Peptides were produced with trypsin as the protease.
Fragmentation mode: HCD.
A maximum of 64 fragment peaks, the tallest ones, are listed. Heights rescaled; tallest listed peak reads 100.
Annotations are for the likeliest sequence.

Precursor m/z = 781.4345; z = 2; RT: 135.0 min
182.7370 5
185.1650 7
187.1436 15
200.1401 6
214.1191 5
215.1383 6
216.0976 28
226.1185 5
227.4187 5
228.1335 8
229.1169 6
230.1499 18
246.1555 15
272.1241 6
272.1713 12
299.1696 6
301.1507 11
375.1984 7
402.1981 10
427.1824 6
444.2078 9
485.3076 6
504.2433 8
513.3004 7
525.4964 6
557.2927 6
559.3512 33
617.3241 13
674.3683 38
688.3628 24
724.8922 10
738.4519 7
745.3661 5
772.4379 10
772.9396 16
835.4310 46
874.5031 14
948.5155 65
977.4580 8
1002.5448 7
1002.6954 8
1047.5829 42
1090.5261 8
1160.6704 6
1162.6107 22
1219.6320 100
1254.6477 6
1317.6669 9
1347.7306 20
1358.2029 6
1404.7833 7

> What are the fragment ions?
187.1436 (a2), 215.1383 (b2), 230.1499 (int(TK)), 246.1555 (y2), 272.1241 (int(GDV)), 301.1507 (int(KGD)), 375.1984 (y3), 402.1981 (int(TKGD)), 504.2433 (y4), 617.3241 (y5), 674.3683 (y12++), 688.3628 (y6), 724.8922 (y13++), 835.4310 (y7), 874.5031 (b8), 948.5155 (y8), 1047.5829 (y9), 1162.6107 (y10), 1219.6320 (y11), 1347.7306 (y12)

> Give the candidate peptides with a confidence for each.
ITKGDVLFALEEAR
Estimated confidence: confident, 99%
Also possible: none in contention